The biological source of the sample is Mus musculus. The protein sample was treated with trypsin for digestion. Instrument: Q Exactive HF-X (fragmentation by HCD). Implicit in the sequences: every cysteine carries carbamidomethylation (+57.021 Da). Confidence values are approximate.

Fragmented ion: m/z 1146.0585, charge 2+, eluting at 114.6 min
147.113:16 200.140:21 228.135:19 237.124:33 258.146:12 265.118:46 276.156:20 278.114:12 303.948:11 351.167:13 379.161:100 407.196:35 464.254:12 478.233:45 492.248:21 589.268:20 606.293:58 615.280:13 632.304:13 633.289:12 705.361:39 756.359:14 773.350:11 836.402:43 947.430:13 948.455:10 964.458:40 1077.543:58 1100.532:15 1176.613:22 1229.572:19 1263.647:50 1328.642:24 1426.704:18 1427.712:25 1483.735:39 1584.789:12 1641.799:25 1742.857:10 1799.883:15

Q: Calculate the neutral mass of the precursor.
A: A neutral mass of 2290.102 Da follows from (m/z − 1.00728) × 2.

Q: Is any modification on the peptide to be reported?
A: No.

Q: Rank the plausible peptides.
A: TYNLGTGTGYSVLQMVQAMEK
Assignment confidence: 99%

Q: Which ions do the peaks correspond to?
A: b3 379.16, y5 606.29, y9 1077.54, y11 1263.65, b2 265.12, y4 478.23, y7 836.40, y8 964.46, y13 1483.74, y6 705.36, y3 407.20, a2 237.12, y15 1641.80, y10 1176.61, b4 492.25, int. NL-CO 200.14, y2 276.16, y5-NH3 589.27, int. NL 228.14, y12 1426.70, y1 147.11, y17 1799.88, b6-H2O 632.30, y8-NH3 947.43, a3 351.17, a4 464.25, b6-NH3 633.29, y2-H2O 258.15, y14 1584.79, int. YN 278.11, y16 1742.86
Probably mixed in: WGEAGAEYVVESTGVFTTMEK [z=2] - y6 756.36, y10 1100.53, y11 1229.57, y12 1328.64, y13 1427.71